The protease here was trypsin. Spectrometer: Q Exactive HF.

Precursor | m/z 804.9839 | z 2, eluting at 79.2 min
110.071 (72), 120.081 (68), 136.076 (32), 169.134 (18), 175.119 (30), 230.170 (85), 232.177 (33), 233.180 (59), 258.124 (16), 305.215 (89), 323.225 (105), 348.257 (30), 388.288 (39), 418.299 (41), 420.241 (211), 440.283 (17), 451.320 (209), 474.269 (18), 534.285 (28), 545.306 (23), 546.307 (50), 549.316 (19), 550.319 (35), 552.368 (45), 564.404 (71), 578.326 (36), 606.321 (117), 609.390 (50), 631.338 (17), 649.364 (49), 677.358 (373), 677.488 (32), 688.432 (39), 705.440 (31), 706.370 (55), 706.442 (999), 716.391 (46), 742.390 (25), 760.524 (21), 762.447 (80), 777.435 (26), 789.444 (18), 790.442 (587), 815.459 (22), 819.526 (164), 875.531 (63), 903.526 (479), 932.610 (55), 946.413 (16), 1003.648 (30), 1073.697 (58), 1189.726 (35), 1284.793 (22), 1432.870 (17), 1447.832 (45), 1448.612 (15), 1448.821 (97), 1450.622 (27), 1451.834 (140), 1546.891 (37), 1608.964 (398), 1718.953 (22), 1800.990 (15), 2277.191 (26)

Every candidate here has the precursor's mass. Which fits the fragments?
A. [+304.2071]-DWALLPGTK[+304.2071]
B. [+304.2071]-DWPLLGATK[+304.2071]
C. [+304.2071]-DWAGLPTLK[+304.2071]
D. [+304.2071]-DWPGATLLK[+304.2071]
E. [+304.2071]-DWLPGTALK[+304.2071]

Answer: A

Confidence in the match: 99%
What each peak is: y(1) = 451.320 | y(2) = 552.368 | y(3) = 609.390 | y(4) = 706.442 | y(5) = 819.526 | y(6) = 932.610 | y(7) = 1003.648 | y(8) = 1189.726 | b(1) = 420.241 | b(2) = 606.321 | b(3) = 677.358 | b(4) = 790.442 | b(5) = 903.526 | y(4)-H2O = 688.432 | a(2) = 578.326 | a(3) = 649.364 | a(4) = 762.447 | a(5) = 875.531 | precursor = 1608.964 | internal-WA = 258.124 | tag ion = 305.215